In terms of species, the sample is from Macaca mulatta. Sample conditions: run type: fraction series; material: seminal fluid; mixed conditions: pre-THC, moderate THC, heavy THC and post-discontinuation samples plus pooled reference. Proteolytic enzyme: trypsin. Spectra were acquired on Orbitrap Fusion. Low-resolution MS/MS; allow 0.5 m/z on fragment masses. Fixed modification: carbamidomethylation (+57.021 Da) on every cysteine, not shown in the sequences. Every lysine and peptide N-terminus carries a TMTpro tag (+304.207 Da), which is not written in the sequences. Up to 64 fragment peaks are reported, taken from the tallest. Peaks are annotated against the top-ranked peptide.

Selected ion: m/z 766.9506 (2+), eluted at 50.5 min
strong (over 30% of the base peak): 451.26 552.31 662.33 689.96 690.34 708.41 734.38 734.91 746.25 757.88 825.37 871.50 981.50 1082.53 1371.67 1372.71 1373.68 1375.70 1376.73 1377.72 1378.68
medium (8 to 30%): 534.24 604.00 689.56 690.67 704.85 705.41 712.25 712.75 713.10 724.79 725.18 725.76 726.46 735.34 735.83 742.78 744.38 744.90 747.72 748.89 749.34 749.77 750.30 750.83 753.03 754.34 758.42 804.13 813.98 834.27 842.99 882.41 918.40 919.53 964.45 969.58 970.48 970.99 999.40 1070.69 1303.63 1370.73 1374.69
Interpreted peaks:
451.26 → y1
552.31 → y2
708.41 → y4
871.50 → y5
999.40 → y6
1070.69 → y7
534.24 → b3
662.33 → b4
825.37 → b5
882.41 → b6
981.50 → b7
1082.53 → b8
964.45 → b7-NH3
757.88 → parent-H2O++
Assignment: GTAQYGVTK, probability 99%
Mods: only the fixed ones
Molecular formula: C56[13C]14H115N13[15N]4O20
Monoisotopic mass: 1531.8855 Da
Precursor error: +0.7 ppm
Share of listed intensity explained: 24%
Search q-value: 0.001
Neutral mass: 1531.887 Da
Order not fixed by the main ion series: G1-T2